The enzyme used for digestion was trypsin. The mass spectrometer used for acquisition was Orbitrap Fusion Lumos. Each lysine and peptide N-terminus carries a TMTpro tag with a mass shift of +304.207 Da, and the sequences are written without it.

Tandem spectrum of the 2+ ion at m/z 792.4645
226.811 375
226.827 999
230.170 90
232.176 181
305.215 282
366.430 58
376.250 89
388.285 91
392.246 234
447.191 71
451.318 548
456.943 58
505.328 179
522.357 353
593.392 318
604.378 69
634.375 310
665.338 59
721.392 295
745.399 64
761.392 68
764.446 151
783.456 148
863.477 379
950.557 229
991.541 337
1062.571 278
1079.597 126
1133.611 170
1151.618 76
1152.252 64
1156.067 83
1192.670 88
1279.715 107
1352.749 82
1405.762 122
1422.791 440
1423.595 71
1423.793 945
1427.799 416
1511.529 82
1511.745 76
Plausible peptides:
  SLESAAQAAK	firm
Formula: C56[13C]14H120N14[15N]4O22 | Monoisotopic mass: 1582.9176 Da | Measured neutral mass: 1582.914 Da | Stretches of unproven order: S4-A6
Assigned peaks:
226.811 375 unknown
226.827 999 unknown
230.170 90 unknown
232.176 181 unknown
305.215 282 whole tag
366.430 58 unknown
376.250 89 unknown
388.285 91 unknown
392.246 234 b1
447.191 71 unknown
451.318 548 y1
456.943 58 unknown
505.328 179 b2
522.357 353 y2
593.392 318 y3
604.378 69 unknown
634.375 310 b3
665.338 59 unknown
721.392 295 unknown
745.399 64 unknown
761.392 68 unknown
764.446 151 unknown
783.456 148 prec-H2O²⁺
863.477 379 b6
950.557 229 y7
991.541 337 b7
1062.571 278 b8
1079.597 126 y8
1133.611 170 b9
1151.618 76 unknown
1152.252 64 unknown
1156.067 83 unknown
1192.670 88 y9
1279.715 107 unknown
1352.749 82 unknown
1405.762 122 unknown
1422.791 440 unknown
1423.595 71 unknown
1423.793 945 unknown
1427.799 416 unknown
1511.529 82 unknown
1511.745 76 unknown